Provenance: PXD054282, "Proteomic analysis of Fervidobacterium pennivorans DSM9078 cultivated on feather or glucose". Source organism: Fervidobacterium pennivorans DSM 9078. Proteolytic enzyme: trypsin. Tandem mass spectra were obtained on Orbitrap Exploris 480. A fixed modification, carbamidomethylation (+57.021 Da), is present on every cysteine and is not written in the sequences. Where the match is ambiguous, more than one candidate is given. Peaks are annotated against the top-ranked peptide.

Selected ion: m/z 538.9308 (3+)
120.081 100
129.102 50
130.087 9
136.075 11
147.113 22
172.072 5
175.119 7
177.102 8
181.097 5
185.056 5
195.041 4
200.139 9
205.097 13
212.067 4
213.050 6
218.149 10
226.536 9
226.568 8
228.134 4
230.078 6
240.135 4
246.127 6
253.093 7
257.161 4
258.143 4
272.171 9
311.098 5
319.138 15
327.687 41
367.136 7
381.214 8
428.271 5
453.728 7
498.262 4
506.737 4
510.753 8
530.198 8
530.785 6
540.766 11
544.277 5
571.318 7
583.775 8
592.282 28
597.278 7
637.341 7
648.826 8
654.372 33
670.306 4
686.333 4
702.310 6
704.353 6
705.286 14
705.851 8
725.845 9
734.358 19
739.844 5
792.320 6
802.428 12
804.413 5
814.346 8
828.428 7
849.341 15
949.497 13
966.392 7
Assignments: y1 +R = 175.119 | y2 +P = 272.171 | y3 +R = 428.271 | y5 +PE = 654.372 | y5^2 = 327.687 | y7^2 +HD = 453.728 | y8^2 +N = 510.753 | y9^2 +Y = 592.282 | y10^2 +I = 648.826 | y11^2 +N = 705.851 | y12^2 +G = 734.358 | b2 +FG = 205.097 | b3 +N = 319.138 | y5-NH3 = 637.341 | y9-NH3^2 = 583.775 | y12-NH3^2 = 725.845 | a2 = 177.102 | GN internal = 172.072 | NI-CO internal = 200.139 | NI internal = 228.134 | HD internal = 253.093 | NHD internal = 367.136 | YNHD internal = 530.198 | imm. F = 120.081 | imm. Y = 136.075
Possible sequences:
1) FGNIYNHDPERPR [near certain]
PTMs: none | Calculated monoisotopic mass: 1613.7699 Da | Share of listed intensity explained: 54% | Cleavages seen: 10 of 12 | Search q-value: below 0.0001 | Species: Fervidobacterium pennivorans